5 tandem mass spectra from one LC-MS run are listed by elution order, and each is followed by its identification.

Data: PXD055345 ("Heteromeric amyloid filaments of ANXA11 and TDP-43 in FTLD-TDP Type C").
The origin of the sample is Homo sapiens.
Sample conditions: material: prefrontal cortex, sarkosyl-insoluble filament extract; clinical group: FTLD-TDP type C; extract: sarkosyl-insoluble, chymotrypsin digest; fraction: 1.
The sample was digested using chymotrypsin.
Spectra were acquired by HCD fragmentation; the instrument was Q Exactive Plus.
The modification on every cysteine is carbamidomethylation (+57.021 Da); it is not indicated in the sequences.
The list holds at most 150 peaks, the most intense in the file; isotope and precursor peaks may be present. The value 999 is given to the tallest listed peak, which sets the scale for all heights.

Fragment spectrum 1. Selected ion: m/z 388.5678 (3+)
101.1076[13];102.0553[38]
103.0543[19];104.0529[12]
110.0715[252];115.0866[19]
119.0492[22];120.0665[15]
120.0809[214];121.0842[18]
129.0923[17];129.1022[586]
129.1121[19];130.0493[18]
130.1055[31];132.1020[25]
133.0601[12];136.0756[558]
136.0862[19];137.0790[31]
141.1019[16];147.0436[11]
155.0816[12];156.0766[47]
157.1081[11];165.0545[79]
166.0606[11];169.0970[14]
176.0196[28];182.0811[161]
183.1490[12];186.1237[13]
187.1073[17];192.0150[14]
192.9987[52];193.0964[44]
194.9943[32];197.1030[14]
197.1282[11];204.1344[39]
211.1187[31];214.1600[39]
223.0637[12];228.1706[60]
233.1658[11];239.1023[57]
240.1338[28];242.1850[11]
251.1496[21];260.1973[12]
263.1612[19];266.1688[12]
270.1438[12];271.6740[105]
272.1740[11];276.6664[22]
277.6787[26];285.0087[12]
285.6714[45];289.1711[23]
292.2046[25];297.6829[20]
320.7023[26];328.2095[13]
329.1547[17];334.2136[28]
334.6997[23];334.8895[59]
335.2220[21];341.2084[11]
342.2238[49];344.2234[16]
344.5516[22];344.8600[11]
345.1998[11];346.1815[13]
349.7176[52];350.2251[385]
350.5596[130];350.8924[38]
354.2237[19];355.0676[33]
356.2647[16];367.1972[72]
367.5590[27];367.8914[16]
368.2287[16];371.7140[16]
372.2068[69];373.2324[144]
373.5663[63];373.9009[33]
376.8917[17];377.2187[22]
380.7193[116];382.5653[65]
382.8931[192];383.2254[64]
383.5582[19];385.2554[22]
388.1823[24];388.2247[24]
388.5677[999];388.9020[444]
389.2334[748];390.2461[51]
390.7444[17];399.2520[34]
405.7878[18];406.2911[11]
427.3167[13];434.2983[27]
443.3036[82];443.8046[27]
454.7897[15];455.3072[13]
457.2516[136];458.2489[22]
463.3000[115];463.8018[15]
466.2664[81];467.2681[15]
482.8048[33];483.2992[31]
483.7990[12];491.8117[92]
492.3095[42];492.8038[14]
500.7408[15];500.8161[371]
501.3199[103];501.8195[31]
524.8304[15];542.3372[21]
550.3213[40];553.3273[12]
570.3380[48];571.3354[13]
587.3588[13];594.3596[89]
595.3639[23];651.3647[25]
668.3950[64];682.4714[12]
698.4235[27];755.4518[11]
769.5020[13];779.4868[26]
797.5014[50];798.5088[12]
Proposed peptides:
#1 DGRKIKVKGY [secure]
Explained intensity: 49%
Assignments:
immonium K	101.1076
immonium R	129.1121
immonium Y	136.0756
immonium Y isotope	137.0790
b3-H2O^2+	156.0766
y1	182.0811
y2	239.1023
b5-H2O^2+	276.6664
b5^2+	285.6714
y5-NH3^2+	289.1711
y5^2+	297.6829
b3	329.1547
b6-NH3^2+	341.2084
int. GRK	342.2238
b6^2+	349.7176
y9^3+	350.2251
y9^3+ isotope	350.5596
y9^3+ 2nd isotope	350.8924
y6^2+	354.2237
int. KVK	356.2647
y3	367.1972
prec-H2O^3+	382.5653
prec-NH3^3+	382.8931
prec-NH3^3+ isotope	383.2254
prec-NH3^3+ 2nd isotope	383.5582
prec^3+	388.5677
prec^3+ isotope	388.9020
b7-H2O^2+	390.2461
b7-H2O^2+ isotope	390.7444
b7^2+	399.2520
b8-NH3^2+	454.7897
int. GRKI	455.3072
b4	457.2516
b8^2+	463.3000
b8^2+ isotope	463.8018
y4	466.2664
y4 isotope	467.2681
b9-H2O^2+	482.8048
b9-NH3^2+	483.2992
b9-NH3^2+ isotope	483.7990
b9^2+	491.8117
b9^2+ isotope	492.3095
y9^2+	524.8304
a5	542.3372
b5	570.3380
y5	594.3596
y5 isotope	595.3639
b6	698.4235
a7	769.5020
b7-H2O	779.4868
b7	797.5014
b7 isotope	798.5088

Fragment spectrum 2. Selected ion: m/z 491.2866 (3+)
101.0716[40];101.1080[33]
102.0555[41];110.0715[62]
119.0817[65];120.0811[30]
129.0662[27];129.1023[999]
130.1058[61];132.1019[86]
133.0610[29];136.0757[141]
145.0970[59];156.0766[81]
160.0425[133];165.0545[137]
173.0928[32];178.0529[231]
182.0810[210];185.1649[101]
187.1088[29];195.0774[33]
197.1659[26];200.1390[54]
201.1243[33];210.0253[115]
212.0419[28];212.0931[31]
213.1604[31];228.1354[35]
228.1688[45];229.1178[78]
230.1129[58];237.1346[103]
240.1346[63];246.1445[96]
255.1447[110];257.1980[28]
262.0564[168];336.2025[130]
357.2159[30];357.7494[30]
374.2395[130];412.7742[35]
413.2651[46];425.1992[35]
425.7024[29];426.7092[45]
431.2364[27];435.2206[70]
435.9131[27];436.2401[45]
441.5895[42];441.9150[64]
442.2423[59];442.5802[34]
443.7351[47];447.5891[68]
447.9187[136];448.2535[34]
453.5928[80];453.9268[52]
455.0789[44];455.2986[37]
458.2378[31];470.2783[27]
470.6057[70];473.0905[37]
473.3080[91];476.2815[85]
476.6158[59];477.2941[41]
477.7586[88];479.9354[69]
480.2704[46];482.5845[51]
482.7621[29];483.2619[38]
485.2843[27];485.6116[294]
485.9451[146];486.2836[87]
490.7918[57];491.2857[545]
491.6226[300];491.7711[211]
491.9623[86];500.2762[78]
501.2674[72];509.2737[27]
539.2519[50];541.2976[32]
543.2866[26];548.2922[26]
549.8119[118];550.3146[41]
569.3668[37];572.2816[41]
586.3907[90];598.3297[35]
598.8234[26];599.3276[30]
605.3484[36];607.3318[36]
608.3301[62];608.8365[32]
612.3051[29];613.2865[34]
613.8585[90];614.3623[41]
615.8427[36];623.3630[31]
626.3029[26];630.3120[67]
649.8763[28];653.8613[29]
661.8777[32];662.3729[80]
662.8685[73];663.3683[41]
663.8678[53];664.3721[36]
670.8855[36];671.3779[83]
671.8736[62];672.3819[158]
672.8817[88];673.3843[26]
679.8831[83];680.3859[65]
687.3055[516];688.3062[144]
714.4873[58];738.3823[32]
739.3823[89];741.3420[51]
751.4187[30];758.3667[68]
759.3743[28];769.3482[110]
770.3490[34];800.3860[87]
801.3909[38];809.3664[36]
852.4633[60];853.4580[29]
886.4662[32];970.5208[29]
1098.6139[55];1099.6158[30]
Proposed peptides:
#1 KKEDEQKLVKNL [secure]
Explained intensity: 46%
Assignments:
immonium Q	101.0716
a1	101.1080
immonium E	102.0555
b2^2+	129.1023
y1	132.1019
int. LV-CO	185.1649
int. LV	213.1604
y2-H2O	228.1354
int. VK	228.1688
y2-NH3	229.1178
y2	246.1445
b2	257.1980
y3-NH3	357.2159
y6^2+	357.7494
y3	374.2395
y7-NH3^2+	413.2651
b7-NH3^2+	435.2206
b7^2+	443.7351
y4-H2O	455.2986
y4	473.3080
y8-H2O^2+	477.2941
prec-H2O^3+	485.2843
prec-NH3^3+	485.6116
prec-NH3^3+ isotope	485.9451
prec-NH3^3+ 2nd isotope	486.2836
prec^3+	491.2857
prec^3+ isotope	491.6226
b8^2+	500.2762
b4	501.2674
b9-NH3^2+	541.2976
b9^2+	549.8119
b9^2+ isotope	550.3146
y5-NH3	569.3668
y5	586.3907
b10-NH3^2+	605.3484
y10^2+	608.3301
y10^2+ isotope	608.8365
b5-H2O	612.3051
b5-NH3	613.2865
b10^2+	613.8585
b10^2+ isotope	614.3623
b5	630.3120
b11-H2O^2+	661.8777
b11-NH3^2+	662.3729
b11-NH3^2+ isotope	662.8685
b11-NH3^2+ 2nd isotope	663.3683
b11-NH3^2+ 3rd isotope	663.8678
b11^2+	670.8855
y11^2+	672.3819
y11^2+ isotope	672.8817
y11^2+ 2nd isotope	673.3843
y6	714.4873
b6-NH3	741.3420
b6	758.3667
b6 isotope	759.3743
b7	886.4662
b9	1098.6139
b9 isotope	1099.6158

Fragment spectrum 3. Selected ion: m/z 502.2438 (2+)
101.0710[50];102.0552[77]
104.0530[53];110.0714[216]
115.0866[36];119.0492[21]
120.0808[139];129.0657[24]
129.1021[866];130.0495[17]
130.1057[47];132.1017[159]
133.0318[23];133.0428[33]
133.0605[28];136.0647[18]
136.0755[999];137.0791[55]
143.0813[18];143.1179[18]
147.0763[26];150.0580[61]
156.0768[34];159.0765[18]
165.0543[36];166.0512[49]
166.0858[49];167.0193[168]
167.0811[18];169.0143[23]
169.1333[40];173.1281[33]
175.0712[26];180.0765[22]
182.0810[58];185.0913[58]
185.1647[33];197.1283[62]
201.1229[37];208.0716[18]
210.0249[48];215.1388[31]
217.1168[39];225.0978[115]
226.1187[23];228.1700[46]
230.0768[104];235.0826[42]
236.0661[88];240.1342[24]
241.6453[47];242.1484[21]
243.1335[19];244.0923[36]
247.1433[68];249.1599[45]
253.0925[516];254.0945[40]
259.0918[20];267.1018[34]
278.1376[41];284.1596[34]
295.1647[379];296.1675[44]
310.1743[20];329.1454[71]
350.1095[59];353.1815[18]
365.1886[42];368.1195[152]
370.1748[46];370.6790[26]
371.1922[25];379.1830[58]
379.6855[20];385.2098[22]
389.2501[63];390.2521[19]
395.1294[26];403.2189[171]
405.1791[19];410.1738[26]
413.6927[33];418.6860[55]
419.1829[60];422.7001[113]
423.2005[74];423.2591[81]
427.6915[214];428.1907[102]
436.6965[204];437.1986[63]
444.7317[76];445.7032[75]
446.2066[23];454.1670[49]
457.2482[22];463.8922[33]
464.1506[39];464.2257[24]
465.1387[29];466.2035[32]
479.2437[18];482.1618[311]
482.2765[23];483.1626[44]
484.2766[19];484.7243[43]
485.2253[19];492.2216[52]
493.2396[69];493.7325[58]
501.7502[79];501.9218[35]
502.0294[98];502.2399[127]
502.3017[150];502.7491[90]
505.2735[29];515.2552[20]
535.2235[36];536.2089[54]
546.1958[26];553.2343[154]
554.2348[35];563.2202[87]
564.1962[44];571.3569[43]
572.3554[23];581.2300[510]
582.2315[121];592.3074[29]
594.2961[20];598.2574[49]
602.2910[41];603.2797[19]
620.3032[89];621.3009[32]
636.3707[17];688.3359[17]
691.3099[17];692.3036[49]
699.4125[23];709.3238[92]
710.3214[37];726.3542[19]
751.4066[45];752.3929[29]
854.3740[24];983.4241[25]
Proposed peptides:
#1 DHDNVKYL [secure]
Explained intensity: 50%
Assignments:
immonium H	110.0714
y1	132.1017
immonium Y	136.0755
immonium Y isotope	137.0791
a2	225.0978
int. VK	228.1700
int. DN	230.0768
b2-H2O	235.0826
b2	253.0925
b2 isotope	254.0945
y2	295.1647
y2 isotope	296.1675
y5-NH3^2+	310.1743
int. DNV	329.1454
b3-H2O	350.1095
b3	368.1195
y3	423.2591
b7-H2O^2+	427.6915
b7-H2O^2+ isotope	428.1907
b7^2+	436.6965
b7^2+ isotope	437.1986
y7^2+	444.7317
a4	454.1670
b4-H2O	464.1506
b4-NH3	465.1387
int. HDNV	466.2035
b4	482.1618
b4 isotope	483.1626
prec-H2O^2+	493.2396
prec-NH3^2+	493.7325
int. NVKY	505.2735
a5	553.2343
a5 isotope	554.2348
b5-H2O	563.2202
b5	581.2300
b5 isotope	582.2315
y5	636.3707
b6-H2O	691.3099
b6-NH3	692.3036
b6	709.3238
b6 isotope	710.3214
b7-H2O	854.3740

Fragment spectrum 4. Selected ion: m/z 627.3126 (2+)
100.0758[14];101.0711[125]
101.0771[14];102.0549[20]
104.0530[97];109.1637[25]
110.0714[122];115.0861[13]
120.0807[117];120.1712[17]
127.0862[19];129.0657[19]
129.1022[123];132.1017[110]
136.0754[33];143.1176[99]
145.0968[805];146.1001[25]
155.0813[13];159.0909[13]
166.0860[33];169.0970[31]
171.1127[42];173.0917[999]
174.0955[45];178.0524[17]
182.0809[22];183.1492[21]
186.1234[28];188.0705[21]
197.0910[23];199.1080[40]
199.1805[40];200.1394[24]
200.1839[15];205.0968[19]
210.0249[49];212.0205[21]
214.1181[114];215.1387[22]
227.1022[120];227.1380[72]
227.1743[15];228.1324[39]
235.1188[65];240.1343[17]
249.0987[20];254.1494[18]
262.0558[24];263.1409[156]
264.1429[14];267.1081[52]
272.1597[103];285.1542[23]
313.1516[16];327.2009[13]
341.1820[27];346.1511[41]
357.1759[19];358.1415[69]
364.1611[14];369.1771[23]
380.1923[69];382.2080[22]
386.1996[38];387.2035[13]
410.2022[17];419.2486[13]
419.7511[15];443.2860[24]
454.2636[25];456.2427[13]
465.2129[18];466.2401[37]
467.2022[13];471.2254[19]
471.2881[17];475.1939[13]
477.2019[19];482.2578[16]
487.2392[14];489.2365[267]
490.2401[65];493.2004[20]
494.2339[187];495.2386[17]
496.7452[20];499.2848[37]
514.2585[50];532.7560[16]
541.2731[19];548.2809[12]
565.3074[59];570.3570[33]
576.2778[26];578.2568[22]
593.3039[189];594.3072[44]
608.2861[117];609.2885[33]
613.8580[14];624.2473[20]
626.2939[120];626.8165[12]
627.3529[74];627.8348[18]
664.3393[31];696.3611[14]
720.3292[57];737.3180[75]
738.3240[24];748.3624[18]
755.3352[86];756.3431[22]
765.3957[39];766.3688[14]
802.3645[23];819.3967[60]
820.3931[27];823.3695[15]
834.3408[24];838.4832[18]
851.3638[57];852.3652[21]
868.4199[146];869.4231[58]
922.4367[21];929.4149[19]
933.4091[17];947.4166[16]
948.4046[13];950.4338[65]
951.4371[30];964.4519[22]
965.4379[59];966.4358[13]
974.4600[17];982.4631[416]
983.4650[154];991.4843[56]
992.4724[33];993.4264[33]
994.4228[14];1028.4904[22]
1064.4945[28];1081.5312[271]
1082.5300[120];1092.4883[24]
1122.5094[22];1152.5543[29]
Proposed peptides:
#1 TAVNLEHPEML [secure]
Explained intensity: 70%
Assignments:
immonium E	102.0549
immonium M	104.0530
immonium H	110.0714
y1	132.1017
int. AV-CO	143.1176
a2	145.0968
a2 isotope	146.1001
b2-H2O	155.0813
int. AV	171.1127
b2	173.0917
b2 isotope	174.0955
int. VN-CO	186.1234
int. PE-CO	199.1080
int. NL-CO	200.1394
int. VN	214.1181
int. PE	227.1022
int. NL	228.1324
int. HP	235.1188
int. EH-H2O	249.0987
b3-H2O	254.1494
y2	263.1409
y2 isotope	264.1429
int. EH	267.1081
b3	272.1597
int. AVN	285.1542
int. VNL	327.2009
int. EHP-H2O	346.1511
int. NLE	357.1759
int. PEM	358.1415
int. EHP	364.1611
b4-NH3	369.1771
int. LEH	380.1923
b4	386.1996
b4 isotope	387.2035
int. VNLE	456.2427
y4-H2O	471.2254
a5	471.2881
b5-NH3	482.2578
b9-H2O^2+	487.2392
y4	489.2365
y4 isotope	490.2401
int. EHPE	493.2004
int. NLEH	494.2339
int. NLEH isotope	495.2386
b5	499.2848
y9-NH3^2+	532.7560
y9^2+	541.2731
y5-H2O	608.2861
y5-H2O isotope	609.2885
y6-H2O	737.3180
y6-H2O isotope	738.3240
b7-NH3	748.3624
y6	755.3352
y6 isotope	756.3431
b7	765.3957
y7	868.4199
y7 isotope	869.4231
y8-H2O	964.4519
y8-NH3	965.4379
y8-NH3 isotope	966.4358
b9-NH3	974.4600
y8	982.4631
y8 isotope	983.4650
b9	991.4843
y9-NH3	1064.4945
y9	1081.5312
y9 isotope	1082.5300
b10	1122.5094
y10	1152.5543

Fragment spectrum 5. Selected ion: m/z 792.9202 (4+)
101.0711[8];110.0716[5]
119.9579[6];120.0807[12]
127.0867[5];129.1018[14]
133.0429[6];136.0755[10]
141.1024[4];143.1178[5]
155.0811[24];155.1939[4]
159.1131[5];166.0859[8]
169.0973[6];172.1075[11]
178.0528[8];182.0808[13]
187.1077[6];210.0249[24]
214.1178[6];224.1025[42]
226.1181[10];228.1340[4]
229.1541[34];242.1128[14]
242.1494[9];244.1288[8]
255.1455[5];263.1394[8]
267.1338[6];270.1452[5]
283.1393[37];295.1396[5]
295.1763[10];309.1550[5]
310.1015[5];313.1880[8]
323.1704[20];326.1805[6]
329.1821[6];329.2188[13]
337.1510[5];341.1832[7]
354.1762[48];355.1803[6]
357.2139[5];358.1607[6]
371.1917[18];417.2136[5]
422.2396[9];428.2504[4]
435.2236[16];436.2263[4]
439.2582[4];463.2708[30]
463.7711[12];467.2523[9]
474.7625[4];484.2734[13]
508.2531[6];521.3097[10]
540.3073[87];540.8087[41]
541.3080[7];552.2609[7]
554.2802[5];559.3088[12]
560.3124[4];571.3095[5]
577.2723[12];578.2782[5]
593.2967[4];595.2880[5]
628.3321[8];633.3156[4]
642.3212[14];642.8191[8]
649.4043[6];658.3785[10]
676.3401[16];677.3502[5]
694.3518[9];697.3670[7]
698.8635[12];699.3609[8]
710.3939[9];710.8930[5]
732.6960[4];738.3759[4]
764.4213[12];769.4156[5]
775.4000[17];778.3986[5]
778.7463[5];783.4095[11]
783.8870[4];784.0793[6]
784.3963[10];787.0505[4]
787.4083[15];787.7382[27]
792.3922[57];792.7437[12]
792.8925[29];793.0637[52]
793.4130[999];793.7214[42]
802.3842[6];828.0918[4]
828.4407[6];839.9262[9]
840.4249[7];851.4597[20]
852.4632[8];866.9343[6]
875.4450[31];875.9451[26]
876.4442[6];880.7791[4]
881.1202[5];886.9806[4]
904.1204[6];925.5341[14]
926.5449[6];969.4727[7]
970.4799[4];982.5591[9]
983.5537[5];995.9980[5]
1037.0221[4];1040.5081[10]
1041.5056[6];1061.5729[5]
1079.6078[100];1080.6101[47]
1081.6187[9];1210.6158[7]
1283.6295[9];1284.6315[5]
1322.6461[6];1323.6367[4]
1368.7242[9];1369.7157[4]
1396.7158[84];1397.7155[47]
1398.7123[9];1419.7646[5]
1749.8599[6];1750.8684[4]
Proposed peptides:
#1 VSGIAGEEQQRGAIPGQAPGSVPGPGLVKDSPL [probable]
Explained intensity: 37%
Assignments:
immonium Q	101.0711
int. PG-CO	127.0867
int. PG	155.0811
a2	159.1131
b2-H2O	169.0973
b2	187.1077
int. PGS-H2O	224.1025
b3-H2O	226.1181
y2	229.1541
int. PGS	242.1128
int. GIA	242.1494
b3	244.1288
int. PGQ	283.1393
int. PGPG	309.1550
int. SGIA	329.1821
a4	329.2188
int. PGSV	341.1832
int. PGQA	354.1762
int. PGQA isotope	355.1803
b4	357.2139
int. IAGE	371.1917
int. PGPGL	422.2396
b5	428.2504
y9^2+	463.2708
y9^2+ isotope	463.7711
int. PGQAPG	508.2531
int. PGPGLV	521.3097
y11^2+	540.3073
y11^2+ isotope	540.8087
y11^2+ 2nd isotope	541.3080
y5	559.3088
y5 isotope	560.3124
b13-H2O^2+	633.3156
b13^2+	642.3212
b13^2+ isotope	642.8191
y6	658.3785
b14^2+	698.8635
b14^2+ isotope	699.3609
y15^2+	710.3939
y15^2+ isotope	710.8930
b15-H2O^2+	738.3759
b17^2+	839.9262
b17^2+ isotope	840.4249
b18-NH3^2+	866.9343
b18^2+	875.4450
b18^2+ isotope	875.9451
b18^2+ 2nd isotope	876.4442
y19^2+	886.9806
y9	925.5341
y9 isotope	926.5449
y10	982.5591
y10 isotope	983.5537
b21^2+	995.9980
b22-NH3^2+	1037.0221
y11	1079.6078
y11 isotope	1080.6101
y11 2nd isotope	1081.6187
b13	1283.6295
b13 isotope	1284.6315
a14	1368.7242
a14 isotope	1369.7157
b14	1396.7158
b14 isotope	1397.7155
b14 2nd isotope	1398.7123